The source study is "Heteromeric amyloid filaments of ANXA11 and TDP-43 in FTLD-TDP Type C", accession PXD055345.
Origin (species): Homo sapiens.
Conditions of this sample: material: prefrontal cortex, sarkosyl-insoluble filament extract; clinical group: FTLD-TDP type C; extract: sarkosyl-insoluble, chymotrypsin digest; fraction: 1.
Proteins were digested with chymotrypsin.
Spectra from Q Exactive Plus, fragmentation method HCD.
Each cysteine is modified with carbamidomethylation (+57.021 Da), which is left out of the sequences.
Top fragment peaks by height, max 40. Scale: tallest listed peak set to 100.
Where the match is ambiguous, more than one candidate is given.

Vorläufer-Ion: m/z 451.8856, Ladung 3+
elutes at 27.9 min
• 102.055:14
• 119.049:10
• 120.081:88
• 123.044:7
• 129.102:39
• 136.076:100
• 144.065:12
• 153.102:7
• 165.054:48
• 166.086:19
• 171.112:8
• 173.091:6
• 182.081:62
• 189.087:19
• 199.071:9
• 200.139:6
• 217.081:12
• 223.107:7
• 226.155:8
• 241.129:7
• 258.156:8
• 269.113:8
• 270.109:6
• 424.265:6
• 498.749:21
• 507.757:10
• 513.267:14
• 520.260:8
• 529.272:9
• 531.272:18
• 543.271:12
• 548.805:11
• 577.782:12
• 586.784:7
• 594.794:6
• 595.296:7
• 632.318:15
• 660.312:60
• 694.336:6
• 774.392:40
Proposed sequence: TRLCEPKEASY (confidence 99%)
Modifications: only the fixed ones
Chemical formula: C57H92N16O20S
Calculated monoisotopic mass: 1352.6395 Da
Intensity explained: 49%
Bond coverage: 6 of 10
Protein: Heterochromatin protein 1-binding protein 3 (HP1BP3, Q5SSJ5)
Residues: 268-278
Observed mass: 1352.635 Da
Ions assigned:
• 102.055:14 <immonium E>
• 119.049:10 <unassigned>
• 120.081:88 <unassigned>
• 123.044:7 <unassigned>
• 129.102:39 <unassigned>
• 136.076:100 <immonium Y>
• 144.065:12 <unassigned>
• 153.102:7 <unassigned>
• 165.054:48 <unassigned>
• 166.086:19 <unassigned>
• 171.112:8 <unassigned>
• 173.091:6 <unassigned>
• 182.081:62 <y1>
• 189.087:19 <unassigned>
• 199.071:9 <unassigned>
• 200.139:6 <unassigned>
• 217.081:12 <unassigned>
• 223.107:7 <unassigned>
• 226.155:8 <internal PK>
• 241.129:7 <b2-NH3>
• 258.156:8 <b2>
• 269.113:8 <y2>
• 270.109:6 <unassigned>
• 424.265:6 <unassigned>
• 498.749:21 <b8-H2O 2+>
• 507.757:10 <b8 2+>
• 513.267:14 <b4-H2O>
• 520.260:8 <unassigned>
• 529.272:9 <unassigned>
• 531.272:18 <b4>
• 543.271:12 <b9 2+>
• 548.805:11 <unassigned>
• 577.782:12 <b10-H2O 2+>
• 586.784:7 <b10 2+>
• 594.794:6 <unassigned>
• 595.296:7 <unassigned>
• 632.318:15 <a5>
• 660.312:60 <b5>
• 694.336:6 <y6>
• 774.392:40 <unassigned>